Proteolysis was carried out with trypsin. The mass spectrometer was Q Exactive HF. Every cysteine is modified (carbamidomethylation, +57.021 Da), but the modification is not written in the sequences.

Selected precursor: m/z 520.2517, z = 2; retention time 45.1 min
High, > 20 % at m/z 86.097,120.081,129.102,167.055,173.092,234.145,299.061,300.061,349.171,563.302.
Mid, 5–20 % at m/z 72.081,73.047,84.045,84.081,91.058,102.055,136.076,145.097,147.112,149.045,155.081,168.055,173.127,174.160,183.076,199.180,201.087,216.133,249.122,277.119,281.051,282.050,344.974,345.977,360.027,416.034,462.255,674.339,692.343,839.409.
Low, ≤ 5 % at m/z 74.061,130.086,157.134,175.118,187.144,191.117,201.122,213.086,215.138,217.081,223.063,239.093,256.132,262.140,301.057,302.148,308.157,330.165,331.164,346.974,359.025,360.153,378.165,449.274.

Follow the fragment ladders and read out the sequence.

Precursor (2+) at m/z 520.2517: neutral mass 1038.489 Da.

The y ladder begins at 19.018 (water plus a proton) and is read from the C-terminus:
y1 147.112: +128.094 = K
y2 234.145: +87.033 = S
y3 349.171: +115.026 = D
y4 462.255: +113.084 = L/I
y5 563.302: +101.047 = T
y6 692.343: +129.041 = E
y7 839.409: +147.066 = F
Whole peptide (MH+) minus the last y ion: 200.09 = a gap that may be A + E (this step gives no order)

Together the steps give <gap 200.09>FETLDSK, with each open stretch written as its mass. L is written for L/I.

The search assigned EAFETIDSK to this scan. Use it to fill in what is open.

- EA: calculated 200.080, observed 200.09
The whole peptide comes to 1038.487 Da, against 1038.489 measured.

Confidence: 0.99
What each peak is:
ion	m/z
y1	147.112
y2	234.145
y3	349.171
y4	462.255
y5	563.302
y6	692.343
y7	839.409
b2	201.087
y1-H2O	129.102
y1-NH3	130.086
y2-H2O	216.133
y3-H2O	331.164
y6-H2O	674.339
b2-H2O	183.076
a1	102.055
a2	173.092
TI-CO internal	187.144
TI internal	215.138
FE-CO internal	249.122
FE internal	277.119
TID internal	330.165
FET-H2O internal	360.153
FET internal	378.165
imm T	74.061
imm E-H2O	84.045
imm K-NH3	84.081
imm L/I	86.097
imm F	120.081